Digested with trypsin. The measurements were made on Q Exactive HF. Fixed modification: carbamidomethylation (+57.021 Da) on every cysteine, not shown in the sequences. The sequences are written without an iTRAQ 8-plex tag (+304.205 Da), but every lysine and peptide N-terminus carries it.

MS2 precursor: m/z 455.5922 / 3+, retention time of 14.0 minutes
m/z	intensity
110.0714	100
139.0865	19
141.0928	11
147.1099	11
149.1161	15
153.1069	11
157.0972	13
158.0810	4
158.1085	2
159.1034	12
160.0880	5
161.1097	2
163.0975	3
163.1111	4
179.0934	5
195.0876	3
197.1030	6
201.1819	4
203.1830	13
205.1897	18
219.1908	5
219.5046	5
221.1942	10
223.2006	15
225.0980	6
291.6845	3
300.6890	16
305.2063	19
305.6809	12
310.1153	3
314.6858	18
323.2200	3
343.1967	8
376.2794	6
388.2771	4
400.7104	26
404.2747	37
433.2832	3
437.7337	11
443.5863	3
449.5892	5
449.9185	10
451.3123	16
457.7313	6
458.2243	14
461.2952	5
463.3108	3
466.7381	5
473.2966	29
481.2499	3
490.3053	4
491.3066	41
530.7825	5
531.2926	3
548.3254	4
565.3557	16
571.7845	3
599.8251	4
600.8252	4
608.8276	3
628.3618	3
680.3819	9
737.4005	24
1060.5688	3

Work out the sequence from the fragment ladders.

The precursor is at m/z 455.5922, its charge is 3+, and its neutral mass is 1363.755 Da.

From a start of water plus a proton (19.018), the y ions read from the C-terminal end:
y1 451.3123: +432.2945 = K(+304.21)
y2 565.3557: +114.0434 = N
y3 680.3819: +115.0262 = D
y4 737.4005: +57.0186 = G
Going from the last y ion to the whole peptide (MH+): 627.36 = a gap that fits H + W, after taking off the terminal +304.21 (order open)

b-ion series, N-terminus onward, starting at 1.007 (a proton):
b1 404.2747: +403.2674 = V with the terminal +304.21
b2 491.3066: +87.0319 = S
b3 628.3618: +137.0552 = H

Matched peptide: VSHGDNK. Calculated mass: 1363.767 Da.

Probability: 0.99
Labelled peaks:
m/z 110.07: imm(H)
m/z 195.09: int(HG)
m/z 197.10: int(SH-CO)
m/z 225.10: int(SH)
m/z 305.68: b3-H2O++
m/z 314.69: b3++
m/z 343.20: b4++
m/z 376.28: a1
m/z 400.71: b5++
m/z 404.27: b1
m/z 437.73: y5++
m/z 449.59: parent-H2O+++
m/z 449.92: parent-NH3+++
m/z 451.31: y1
m/z 457.73: b6++
m/z 463.31: a2
m/z 473.30: b2-H2O
m/z 481.25: y6++
m/z 491.31: b2
m/z 548.33: y2-NH3
m/z 565.36: y2
m/z 628.36: b3
m/z 680.38: y3
m/z 737.40: y4